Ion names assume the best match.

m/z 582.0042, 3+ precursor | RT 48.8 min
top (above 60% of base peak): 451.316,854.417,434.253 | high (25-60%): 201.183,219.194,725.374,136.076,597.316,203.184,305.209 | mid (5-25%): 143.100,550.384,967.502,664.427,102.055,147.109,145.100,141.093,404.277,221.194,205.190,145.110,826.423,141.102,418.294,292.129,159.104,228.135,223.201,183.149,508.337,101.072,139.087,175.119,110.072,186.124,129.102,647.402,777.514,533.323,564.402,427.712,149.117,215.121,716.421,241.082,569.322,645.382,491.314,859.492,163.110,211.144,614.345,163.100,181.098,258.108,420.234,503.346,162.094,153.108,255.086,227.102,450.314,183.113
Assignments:
ion	m/z
y_1	451.316
b_4	854.417
b_1	434.253
b_3	725.374
Y immonium	136.076
b_2	597.316
intact tag	305.209
y_2	550.384
b_5	967.502
y_3	664.427
E immonium	102.055
a_4	826.423
internal YQ	292.129
internal LN	228.135
Q immonium	101.072
y_3-NH3	647.402
y_4	777.514
a_2	569.322
internal QE	258.108
Possible sequences:
#1 (itraq8)-EYQELLNVK(itraq8) 99%
Mods: an iTRAQ 8-plex tag on the N-terminus and an iTRAQ 8-plex tag on K9 | Molecular formula: C65[13C]14H130N18[15N]2O23 | Theoretical neutral mass: 1743.0028 Da | Share of listed intensity explained: 50% | Bond coverage: 8 of 8 | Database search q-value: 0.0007 | Taxon: Homo sapiens | Observed mass: 1742.991 Da | Residues whose order the peaks leave open: none

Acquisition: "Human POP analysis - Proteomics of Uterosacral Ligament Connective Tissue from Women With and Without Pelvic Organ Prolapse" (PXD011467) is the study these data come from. Taxonomy: Homo sapiens. The sample: material: uterosacral ligament connective tissue. Enzymatic digestion was performed using trypsin. Data were collected on Q Exactive.